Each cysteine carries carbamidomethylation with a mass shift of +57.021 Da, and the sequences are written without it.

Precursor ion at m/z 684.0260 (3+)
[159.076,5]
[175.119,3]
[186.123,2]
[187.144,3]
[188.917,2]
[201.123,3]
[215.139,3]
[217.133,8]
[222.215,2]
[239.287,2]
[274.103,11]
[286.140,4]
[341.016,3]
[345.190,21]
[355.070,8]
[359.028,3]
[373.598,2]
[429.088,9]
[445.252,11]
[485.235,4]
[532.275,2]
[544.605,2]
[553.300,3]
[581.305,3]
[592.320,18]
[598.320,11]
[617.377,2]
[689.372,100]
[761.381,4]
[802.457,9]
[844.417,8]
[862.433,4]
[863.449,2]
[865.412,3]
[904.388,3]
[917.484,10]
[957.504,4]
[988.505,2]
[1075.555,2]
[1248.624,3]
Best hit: LGDVNVYTISADLPFAQAR
Conf.: 99%
Theoretical neutral mass: 2049.0531 Da; Precursor error: +1.5 ppm; Share of listed intensity explained: 77%; Bonds covered: 11 of 18; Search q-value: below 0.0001; Protein's organism: Bacillus subtilis; Neutral mass: 2049.056 Da; Residues whose order the peaks leave open: L1-D3, V4-V6, S10-A11, A16-A18
Fragment assignments:
175.119 → y1
445.252 → y4
592.320 → y5
689.372 → y6
345.190 → y6++
802.457 → y7
917.484 → y8
1075.555 → y10
286.140 → b3
598.320 → b6
761.381 → b7
862.433 → b8
844.417 → b8-H2O
957.504 → b9-H2O
159.076 → int SA
187.144 → int TI-CO
201.123 → int IS
215.139 → int TI
274.103 → int SAD

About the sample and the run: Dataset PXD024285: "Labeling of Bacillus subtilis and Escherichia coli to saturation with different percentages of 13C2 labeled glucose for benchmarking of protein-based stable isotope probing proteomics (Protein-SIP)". Species in the dataset: Escherichia coli and Bacillus subtilis subsp. subtilis 6051-HGW. Conditions of this sample: strain: ATCC 6051; material: cells; medium: Bacillus minimal medium with glucose; treatment: glucose-2-13C labeling; dose: 0% 13C2 glucose (natural abundance). Cleavage enzyme: trypsin. Instrument: Q Exactive Plus, HCD.